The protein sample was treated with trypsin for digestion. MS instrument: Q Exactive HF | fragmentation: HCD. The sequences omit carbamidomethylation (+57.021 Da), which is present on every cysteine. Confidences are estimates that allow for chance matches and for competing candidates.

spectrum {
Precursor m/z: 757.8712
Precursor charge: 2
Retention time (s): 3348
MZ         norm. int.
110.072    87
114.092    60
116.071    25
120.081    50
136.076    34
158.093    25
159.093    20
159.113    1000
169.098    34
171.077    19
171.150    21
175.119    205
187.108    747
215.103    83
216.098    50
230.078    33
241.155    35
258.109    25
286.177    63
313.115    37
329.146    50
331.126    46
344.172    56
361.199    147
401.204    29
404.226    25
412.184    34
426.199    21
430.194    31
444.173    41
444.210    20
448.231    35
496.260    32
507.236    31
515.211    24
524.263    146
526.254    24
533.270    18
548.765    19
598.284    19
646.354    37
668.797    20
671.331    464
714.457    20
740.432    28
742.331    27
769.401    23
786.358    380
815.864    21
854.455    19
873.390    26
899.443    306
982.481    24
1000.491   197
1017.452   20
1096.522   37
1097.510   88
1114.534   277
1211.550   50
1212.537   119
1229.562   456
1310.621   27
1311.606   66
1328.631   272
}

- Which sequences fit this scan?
  SVVDNTLDFYWR (almost certain, 99%)

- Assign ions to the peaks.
  175.119 -> y(1) | 361.199 -> y(2) | 524.263 -> y(3) | 671.331 -> y(4) | 786.358 -> y(5) | 899.443 -> y(6) | 1000.491 -> y(7) | 1114.534 -> y(8) | 1229.562 -> y(9) | 1328.631 -> y(10) | 187.108 -> b(2) | 286.177 -> b(3) | 401.204 -> b(4) | 158.093 -> y(1)-NH3 | 344.172 -> y(2)-NH3 | 507.236 -> y(3)-NH3 | 982.481 -> y(7)-H2O | 1096.522 -> y(8)-H2O | 1097.510 -> y(8)-NH3 | 548.765 -> y(8)-H2O^2 | 1211.550 -> y(9)-H2O | 1212.537 -> y(9)-NH3 | 1310.621 -> y(10)-H2O | 1311.606 -> y(10)-NH3 | 169.098 -> b(2)-H2O | 598.284 -> b(6)-H2O | 159.113 -> a(2) | 215.103 -> internal-VD | 216.098 -> internal-NT | 230.078 -> internal-DN | 313.115 -> internal-DNT-H2O | 329.146 -> internal-VDN | 331.126 -> internal-DNT | 430.194 -> internal-VDNT | 444.210 -> internal-DNTL | 120.081 -> imm F | 136.076 -> imm Y | 159.093 -> imm W

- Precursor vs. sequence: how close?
  The expected m/z is 757.8673, making the error +5.1 ppm.

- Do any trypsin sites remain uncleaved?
  Count: 0.